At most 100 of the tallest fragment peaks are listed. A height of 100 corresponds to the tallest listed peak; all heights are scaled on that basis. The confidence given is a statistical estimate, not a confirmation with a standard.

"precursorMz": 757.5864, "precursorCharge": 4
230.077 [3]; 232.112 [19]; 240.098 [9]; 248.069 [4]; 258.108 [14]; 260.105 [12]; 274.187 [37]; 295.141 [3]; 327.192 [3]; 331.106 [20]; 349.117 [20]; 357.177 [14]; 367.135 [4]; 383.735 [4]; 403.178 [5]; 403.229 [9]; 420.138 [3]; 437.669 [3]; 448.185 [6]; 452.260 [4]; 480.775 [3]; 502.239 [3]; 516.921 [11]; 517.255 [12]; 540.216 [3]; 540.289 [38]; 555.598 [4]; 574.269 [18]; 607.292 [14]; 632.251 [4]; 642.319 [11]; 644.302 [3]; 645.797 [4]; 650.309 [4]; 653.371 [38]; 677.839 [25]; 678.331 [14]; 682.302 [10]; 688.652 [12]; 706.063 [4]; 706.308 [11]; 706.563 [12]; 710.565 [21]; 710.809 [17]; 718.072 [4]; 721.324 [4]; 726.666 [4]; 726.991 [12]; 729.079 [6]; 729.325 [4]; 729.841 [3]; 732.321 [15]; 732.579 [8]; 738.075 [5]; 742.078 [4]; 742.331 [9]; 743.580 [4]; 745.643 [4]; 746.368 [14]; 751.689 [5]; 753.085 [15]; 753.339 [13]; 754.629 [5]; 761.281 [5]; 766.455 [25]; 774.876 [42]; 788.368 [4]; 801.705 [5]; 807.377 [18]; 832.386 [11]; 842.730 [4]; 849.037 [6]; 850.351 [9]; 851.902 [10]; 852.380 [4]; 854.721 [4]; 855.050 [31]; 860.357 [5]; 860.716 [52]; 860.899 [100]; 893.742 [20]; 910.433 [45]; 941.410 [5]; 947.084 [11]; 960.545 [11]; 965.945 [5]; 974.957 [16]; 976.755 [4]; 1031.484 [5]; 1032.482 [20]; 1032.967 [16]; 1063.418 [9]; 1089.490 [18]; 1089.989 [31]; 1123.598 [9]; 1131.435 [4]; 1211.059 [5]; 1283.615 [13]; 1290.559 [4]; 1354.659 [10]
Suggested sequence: TSC[Carbamidomethyl]VC[Carbamidomethyl]K[GG]NDEVGDGHAC[Carbamidomethyl]YGHLLHEVR
Probability correct: 99%
Formula: C123H191N41O43S3; Precursor error: -0.5 ppm; Matched intensity: 75%; Measured neutral mass: 3026.316 Da
Matched peaks:
274.187  y2
403.229  y3
540.289  y4
653.371  y5
327.192  y5++
766.455  y6
383.735  y6++
452.260  y7++
960.545  y8
480.775  y8++
1123.598  y9
1283.615  y10
642.319  y10++
1354.659  y11
677.839  y11++
746.368  y12++
774.876  y13++
516.921  y13+++
832.386  y14++
860.899  y15++
574.269  y15+++
910.433  y16++
607.292  y16+++
974.957  y17++
650.309  y17+++
1032.482  y18++
688.652  y18+++
1089.490  y19++
726.666  y19+++
807.377  y20+++
1290.559  y21++
860.716  y21+++
893.742  y22+++
947.084  y23+++
710.565  y23++++
732.321  y24++++
349.117  b3
448.185  b4
850.351  b6
540.216  b8++
1131.435  b19++
754.629  b19+++
851.902  y15-H2O++
852.380  y15-NH3++
965.945  y17-H2O++
331.106  b3-H2O
753.085  prec-H2O++++
753.339  prec-NH3++++
230.077  ND internal
232.112  C[Carbamidomethyl]V-CO internal
248.069  SC[Carbamidomethyl] internal
260.105  C[Carbamidomethyl]V internal
367.135  GDGH internal
403.178  C[Carbamidomethyl]K[GG] internal
420.138  C[Carbamidomethyl]VC[Carbamidomethyl] internal
517.255  y13+++ 13C
1089.989  y19++ 13C

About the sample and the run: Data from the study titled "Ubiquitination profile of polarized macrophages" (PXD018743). Species sampled: Mus musculus. Sample conditions: material: macrophages; treatment: vehicle (PBS); extract: K-ε-GG ubiquitin remnant peptide enrichment. The protease used was trypsin. Instrument used: Q Exactive. Fragmentation used: HCD.